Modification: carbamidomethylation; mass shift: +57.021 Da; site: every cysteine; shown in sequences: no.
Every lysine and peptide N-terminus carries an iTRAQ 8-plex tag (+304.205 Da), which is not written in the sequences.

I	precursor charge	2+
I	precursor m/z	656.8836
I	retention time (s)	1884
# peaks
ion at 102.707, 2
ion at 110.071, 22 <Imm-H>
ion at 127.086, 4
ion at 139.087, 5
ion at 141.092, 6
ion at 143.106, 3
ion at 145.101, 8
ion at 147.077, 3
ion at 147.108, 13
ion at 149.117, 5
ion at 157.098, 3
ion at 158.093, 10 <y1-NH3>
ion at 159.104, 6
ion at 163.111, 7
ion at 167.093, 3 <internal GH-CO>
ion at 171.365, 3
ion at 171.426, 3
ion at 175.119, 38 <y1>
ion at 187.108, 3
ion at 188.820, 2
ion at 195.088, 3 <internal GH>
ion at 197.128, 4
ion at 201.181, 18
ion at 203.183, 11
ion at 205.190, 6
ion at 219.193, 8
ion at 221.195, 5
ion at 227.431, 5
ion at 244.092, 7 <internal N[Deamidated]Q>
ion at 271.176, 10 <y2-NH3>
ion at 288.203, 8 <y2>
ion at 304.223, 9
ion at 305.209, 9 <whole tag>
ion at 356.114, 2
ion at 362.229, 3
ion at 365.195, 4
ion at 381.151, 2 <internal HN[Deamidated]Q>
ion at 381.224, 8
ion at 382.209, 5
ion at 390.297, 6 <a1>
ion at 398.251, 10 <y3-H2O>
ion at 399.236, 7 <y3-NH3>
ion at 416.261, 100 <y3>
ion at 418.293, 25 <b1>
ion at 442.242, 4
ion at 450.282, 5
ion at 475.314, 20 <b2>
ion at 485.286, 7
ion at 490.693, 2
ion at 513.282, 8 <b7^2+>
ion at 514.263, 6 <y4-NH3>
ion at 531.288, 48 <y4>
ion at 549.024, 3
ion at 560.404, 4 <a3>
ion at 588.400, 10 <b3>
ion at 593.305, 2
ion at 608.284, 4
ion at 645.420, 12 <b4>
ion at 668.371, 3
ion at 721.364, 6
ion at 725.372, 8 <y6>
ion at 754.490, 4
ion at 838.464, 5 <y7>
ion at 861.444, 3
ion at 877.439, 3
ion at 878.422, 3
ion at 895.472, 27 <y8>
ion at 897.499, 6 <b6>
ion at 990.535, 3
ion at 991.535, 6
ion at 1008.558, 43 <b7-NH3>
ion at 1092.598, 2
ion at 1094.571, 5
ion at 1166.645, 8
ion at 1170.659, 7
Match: LGLGHN[Deamidated]QIR (0.99)
Mods: deamidation on N6
Chemical formula: C50[13C]7H97N18[15N]O16
Precursor error: -3.0 ppm
Matched intensity: 65%
Cleavages seen: 8 of 8
Precursor neutral mass: 1311.753 Da

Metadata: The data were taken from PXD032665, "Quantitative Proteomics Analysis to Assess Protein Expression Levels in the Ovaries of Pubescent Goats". The origin of the sample is Capra hircus. Conditions of this sample: strain: Anhui white goat; material: ovary; itraq mix: prepubertal and pubertal ovaries. Protein cleavage by trypsin. For these measurements the instrument was Q Exactive HF.